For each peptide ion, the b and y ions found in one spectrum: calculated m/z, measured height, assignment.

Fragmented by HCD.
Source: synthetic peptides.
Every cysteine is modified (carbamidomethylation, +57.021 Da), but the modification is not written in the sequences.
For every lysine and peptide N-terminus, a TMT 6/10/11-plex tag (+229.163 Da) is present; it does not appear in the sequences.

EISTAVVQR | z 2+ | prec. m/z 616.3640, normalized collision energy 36
- 175.119 = 80 = y1+
- 303.178 = 8 = y2+
- 359.213 = 49 = b1+
- 402.246 = 7 = y3+
- 472.297 = 21 = b2+
- 501.314 = 6 = y4+
- 559.329 = 13 = b3+
- 572.352 = 7 = y5+
- 660.377 = 30 = b4+
- 673.399 = 9 = y6+
- 731.414 = 100 = b5+
- 760.431 = 37 = y7+
- 830.482 = 78 = b6+
- 873.515 = 50 = y8+
- 929.551 = 30 = b7+
- 1057.609 = 21 = b8+

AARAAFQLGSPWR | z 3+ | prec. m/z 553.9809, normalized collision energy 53
- 175.119 = 100 = y1+
- 229.629 = 3 = y3++
- 264.676 = 29 = b3++
- 300.195 = 4 = b4++
- 301.207 = 46 = b1+
- 335.714 = 14 = b5++
- 361.198 = 10 = y2+
- 372.244 = 33 = b2+
- 409.248 = 22 = b6++
- 458.251 = 21 = y3+
- 473.277 = 54 = b7++
- 528.346 = 3 = b3+
- 529.819 = 6 = b8++
- 545.283 = 6 = y4+
- 558.330 = 12 = b9++
- 599.383 = 3 = b4+
- 601.846 = 1 = b10++
- 602.305 = 18 = y5+
- 670.420 = 3 = b5+
- 715.389 = 9 = y6+
- 817.488 = 6 = b6+
- 843.447 = 4 = y7+
- 945.547 = 5 = b7+
- 990.516 = 2 = y8+
- 1132.590 = 2 = y10+

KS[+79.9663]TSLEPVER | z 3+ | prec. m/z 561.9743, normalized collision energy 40
- 175.119 = 100 = y1+
- 250.645 = 3 = y4++
- 294.218 = 24 = b1++
- 304.162 = 6 = y2+
- 377.717 = 11 = b2++
- 403.230 = 3 = y3+
- 428.241 = 3 = b3++
- 471.757 = 3 = b4++
- 500.283 = 79 = y4+
- 587.428 = 4 = b1+
- 592.820 = 31 = b6++
- 629.325 = 9 = y5+
- 690.881 = 3 = b8++
- 742.409 = 13 = y6+
- 755.402 = 4 = b9++
- 829.441 = 15 = y7+
- 930.489 = 18 = y8+

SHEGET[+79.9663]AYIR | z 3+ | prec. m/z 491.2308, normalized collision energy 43
- 175.119 = 80 = y1+
- 227.634 = 44 = b2++
- 288.203 = 26 = y2+
- 292.156 = 37 = b3++
- 317.202 = 71 = b1+
- 320.666 = 45 = b4++
- 385.188 = 6 = b5++
- 451.266 = 35 = y3+
- 454.261 = 100 = b2+
- 522.303 = 35 = y4+
- 583.304 = 14 = b3+
- 640.325 = 9 = b4+
- 769.368 = 2 = b5+

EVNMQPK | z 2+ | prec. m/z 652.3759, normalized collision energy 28
- 359.213 = 36 = b1+
- 376.276 = 8 = y1+
- 458.281 = 22 = b2+
- 473.328 = 100 = y2+
- 572.324 = 17 = b3+
- 601.387 = 16 = y3+
- 703.365 = 19 = b4+
- 732.428 = 12 = y4+
- 831.423 = 72 = b5+
- 846.471 = 21 = y5+
- 945.539 = 18 = y6+

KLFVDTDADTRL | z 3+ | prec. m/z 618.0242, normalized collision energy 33
- 294.218 = 4 = b1++
- 350.760 = 7 = b2++
- 389.251 = 82 = y3+
- 424.294 = 11 = b3++
- 473.828 = 7 = b4++
- 531.342 = 29 = b5++
- 575.315 = 7 = y5+
- 581.865 = 4 = b6++
- 639.379 = 29 = b7++
- 674.897 = 4 = b8++
- 732.411 = 100 = b9++
- 791.389 = 7 = y7+

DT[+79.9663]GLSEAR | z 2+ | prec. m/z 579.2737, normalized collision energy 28
- 175.119 = 47 = y1+
- 246.156 = 100 = y2+
- 345.197 = 48 = b1+
- 375.199 = 6 = y3+
- 462.231 = 19 = y4+
- 526.211 = 49 = b2+
- 583.233 = 2 = b3+
- 632.336 = 98 = y6+
- 696.317 = 14 = b4+
- 783.349 = 2 = b5+
- 813.350 = 5 = y7+
- 912.391 = 20 = b6+
- 983.428 = 6 = b7+

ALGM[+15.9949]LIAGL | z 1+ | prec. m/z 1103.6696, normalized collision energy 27
- 301.207 = 17 = b1+
- 414.291 = 32 = b2+
- 471.313 = 12 = b3+
- 486.329 = 1 = y5+
- 618.348 = 24 = b4+
- 731.432 = 53 = b5+
- 803.470 = 5 = y8+
- 844.516 = 100 = b6+
- 915.553 = 76 = b7+
- 972.575 = 25 = b8+